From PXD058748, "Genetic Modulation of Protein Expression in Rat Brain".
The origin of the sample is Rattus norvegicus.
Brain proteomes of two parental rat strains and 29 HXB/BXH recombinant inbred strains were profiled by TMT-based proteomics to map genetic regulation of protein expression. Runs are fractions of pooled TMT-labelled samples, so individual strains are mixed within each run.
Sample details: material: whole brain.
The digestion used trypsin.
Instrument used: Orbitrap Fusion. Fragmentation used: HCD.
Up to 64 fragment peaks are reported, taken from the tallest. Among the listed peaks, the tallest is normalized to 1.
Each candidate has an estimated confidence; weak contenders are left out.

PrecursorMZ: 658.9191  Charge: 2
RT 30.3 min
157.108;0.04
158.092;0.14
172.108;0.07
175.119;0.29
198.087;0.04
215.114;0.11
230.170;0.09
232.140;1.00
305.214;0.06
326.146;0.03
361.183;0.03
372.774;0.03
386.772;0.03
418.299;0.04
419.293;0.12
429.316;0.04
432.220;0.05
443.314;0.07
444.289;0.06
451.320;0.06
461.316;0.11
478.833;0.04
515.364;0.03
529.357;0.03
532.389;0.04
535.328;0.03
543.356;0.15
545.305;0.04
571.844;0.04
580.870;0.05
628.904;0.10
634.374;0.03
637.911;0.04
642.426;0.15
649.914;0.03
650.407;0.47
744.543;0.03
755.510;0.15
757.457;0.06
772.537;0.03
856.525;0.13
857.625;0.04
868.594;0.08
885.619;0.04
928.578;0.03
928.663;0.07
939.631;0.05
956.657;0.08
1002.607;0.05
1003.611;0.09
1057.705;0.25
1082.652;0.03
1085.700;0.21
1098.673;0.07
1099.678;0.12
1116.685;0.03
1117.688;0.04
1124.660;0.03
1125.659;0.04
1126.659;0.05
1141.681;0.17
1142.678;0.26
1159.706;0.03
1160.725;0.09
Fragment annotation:
- y1+ +R, 175.119
- y2+ +G, 232.140
- y3+ +E, 361.183
- y4+ +A, 432.220
- y5+ +L, 545.305
- y7+ +VL, 757.457
- y8+ +V, 856.525
- b1+ +(tmtpro)-R, 461.316
- b4+ +VVL, 772.537
- b4++, 386.772
- b5+ +L, 885.619
- b5++, 443.314
- b6+ +A, 956.657
- b6++, 478.833
- b7+ +E, 1085.700
- b7++, 543.356
- y1-H2O+, 157.108
- y1-NH3+, 158.092
- y2-NH3+, 215.114
- b3-NH3+, 642.426
- b4-NH3+, 755.510
- b5-NH3+, 868.594
- b6-NH3+, 939.631
- a2+, 532.389
- a4+, 744.543
- a5+, 857.625
- a6+, 928.663
- a7+, 1057.705
- precursor-H2O++, 649.914
- precursor-NH3++, 650.407
- intact tag, 305.214
Best hit: (tmtpro)-RVVLLAEGR
Reliability: very high
Formula: C52[13C]7H106N16[15N]2O15 | Precursor mass error: -1.8 ppm | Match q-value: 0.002 | Protein match: S-adenosylhomocysteine hydrolase-like protein 1 (Ahcyl1, B5DFN2) | Protein positions: 386-394 | Order taken from the database: V3-L4